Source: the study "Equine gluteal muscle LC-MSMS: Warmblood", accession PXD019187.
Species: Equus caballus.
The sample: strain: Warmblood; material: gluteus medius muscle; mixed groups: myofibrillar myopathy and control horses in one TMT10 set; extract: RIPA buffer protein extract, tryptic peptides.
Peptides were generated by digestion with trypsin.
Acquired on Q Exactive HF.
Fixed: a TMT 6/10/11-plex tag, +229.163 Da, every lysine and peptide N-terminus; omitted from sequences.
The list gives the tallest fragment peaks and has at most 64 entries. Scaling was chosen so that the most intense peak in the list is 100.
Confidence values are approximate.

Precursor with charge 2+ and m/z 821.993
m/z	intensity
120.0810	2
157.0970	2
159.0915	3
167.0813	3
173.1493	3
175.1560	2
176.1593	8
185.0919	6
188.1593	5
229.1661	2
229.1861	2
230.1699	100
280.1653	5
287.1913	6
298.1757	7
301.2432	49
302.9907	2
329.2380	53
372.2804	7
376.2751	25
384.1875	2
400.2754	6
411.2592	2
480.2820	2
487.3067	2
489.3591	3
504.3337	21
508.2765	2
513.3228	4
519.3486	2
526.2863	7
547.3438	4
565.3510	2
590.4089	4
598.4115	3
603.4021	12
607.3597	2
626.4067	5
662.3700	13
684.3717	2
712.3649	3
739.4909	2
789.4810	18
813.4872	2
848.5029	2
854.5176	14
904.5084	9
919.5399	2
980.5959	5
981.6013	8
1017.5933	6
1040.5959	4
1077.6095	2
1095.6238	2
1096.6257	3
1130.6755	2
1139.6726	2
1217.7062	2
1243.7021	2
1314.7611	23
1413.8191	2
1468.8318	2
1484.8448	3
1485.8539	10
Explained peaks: y1 (376.28) | y2 (504.33) | y3 (603.40) | y4 (789.48) | y5 (904.51) | y6 (1017.59) | y7 (1130.68) | y8 (1217.71) | y9 (1314.76) | b1 (329.24) | b3 (513.32) | b4 (626.41) | b5 (739.49) | b6 (854.52) | b7 (1040.60) | b8 (1139.67) | y2-NH3 (487.31) | a1 (301.24) | a4 (598.41) | precursor-NH3++ (813.49) | int(PS-CO) (157.10) | int(PS-H2O) (167.08) | int(PS) (185.09) | int(PSI-H2O) (280.17) | int(PSI) (298.18) | int(PSIL) (411.26) | int(PSILD) (526.29) | int(PSILDW) (712.36) | imm W (159.09) | tag ion (230.17)
Candidate sequences:
1. VPSILDWVQK, probability 99%
Modified residues: only the fixed ones | Chemical formula: C72[13C]8H129N15[15N]2O19 | Calculated mass: 1641.9860 Da | Bonds covered: 9 of 9 | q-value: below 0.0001 | Protein's organism: Equus caballus | Residues whose order the peaks leave open: none